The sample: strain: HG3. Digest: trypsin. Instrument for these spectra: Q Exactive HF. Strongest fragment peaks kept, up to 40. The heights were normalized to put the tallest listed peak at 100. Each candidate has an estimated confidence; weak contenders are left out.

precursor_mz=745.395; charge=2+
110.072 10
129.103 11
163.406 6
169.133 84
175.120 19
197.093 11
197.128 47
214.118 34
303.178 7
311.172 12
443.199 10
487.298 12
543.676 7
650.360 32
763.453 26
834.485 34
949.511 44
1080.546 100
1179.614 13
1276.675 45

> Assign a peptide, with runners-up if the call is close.
- VNPVMDALYALGAR, probability 0.99

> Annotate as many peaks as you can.
175.120 -> y1 | 303.178 -> y3 | 487.298 -> y5 | 650.360 -> y6 | 763.453 -> y7 | 834.485 -> y8 | 949.511 -> y9 | 1080.546 -> y10 | 1179.614 -> y11 | 1276.675 -> y12 | 214.118 -> b2 | 311.172 -> b3 | 197.093 -> b2-NH3 | 169.133 -> int(PV-CO) | 197.128 -> int(PV) | 443.199 -> int(PVMD)